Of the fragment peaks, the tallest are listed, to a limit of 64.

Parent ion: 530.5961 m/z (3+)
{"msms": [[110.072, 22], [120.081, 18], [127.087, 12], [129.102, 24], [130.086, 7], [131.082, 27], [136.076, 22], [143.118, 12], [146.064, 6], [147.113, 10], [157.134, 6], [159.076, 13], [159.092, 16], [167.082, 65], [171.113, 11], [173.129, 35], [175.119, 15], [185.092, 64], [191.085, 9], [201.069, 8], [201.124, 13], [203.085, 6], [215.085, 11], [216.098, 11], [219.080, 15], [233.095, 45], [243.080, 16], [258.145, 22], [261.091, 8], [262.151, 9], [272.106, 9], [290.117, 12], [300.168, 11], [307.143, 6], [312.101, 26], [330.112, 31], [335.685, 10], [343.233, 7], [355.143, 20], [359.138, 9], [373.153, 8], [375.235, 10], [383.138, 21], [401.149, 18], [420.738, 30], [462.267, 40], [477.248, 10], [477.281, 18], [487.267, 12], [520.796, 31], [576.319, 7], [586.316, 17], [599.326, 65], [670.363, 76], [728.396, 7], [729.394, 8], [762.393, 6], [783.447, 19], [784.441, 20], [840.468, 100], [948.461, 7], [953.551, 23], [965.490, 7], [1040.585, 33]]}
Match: EMSAMSLGLAHSLSR (prob. 99%)
Chemical formula: C65H112N20O22S2
Intensity explained: 65%
Cleavages seen: 12 of 14
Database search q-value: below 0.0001
Protein: Nucleolar protein 58 (nop58, A0A8C4H7H3)
Location: 135-149
Taxon: Dicentrarchus labrax
Precursor neutral mass: 1588.766 Da
Assignments: {"175.12": "y1", "262.15": "y2", "375.24": "y3", "462.27": "y4", "599.33": "y5", "300.17": "y5++", "670.36": "y6", "335.69": "y6++", "783.45": "y7", "840.47": "y8", "420.74": "y8++", "953.55": "y9", "477.28": "y9++", "1040.59": "y10", "520.80": "y10++", "586.32": "y11++", "261.09": "b2", "243.08": "b2-H2O", "330.11": "b3-H2O", "401.15": "b4-H2O", "233.10": "a2", "131.08": "internal SA-CO", "143.12": "internal LG-CO", "159.08": "internal SA", "171.11": "internal LG", "173.13": "internal SL-CO", "191.09": "internal MS-CO", "201.07": "internal MS-H2O", "201.12": "internal SL", "203.09": "internal AM", "219.08": "internal MS", "258.15": "internal SLG", "272.11": "internal MSA-H2O", "290.12": "internal MSA", "110.07": "imm. H"}

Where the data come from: This sample is of Dicentrarchus labrax origin. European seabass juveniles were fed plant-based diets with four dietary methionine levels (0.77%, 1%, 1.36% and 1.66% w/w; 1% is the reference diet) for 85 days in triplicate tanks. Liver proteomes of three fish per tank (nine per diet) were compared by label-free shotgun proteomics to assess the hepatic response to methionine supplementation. Recorded for this sample: material: liver; time: 85 days of feeding. The protease used was trypsin. Instrument for these spectra: Q Exactive.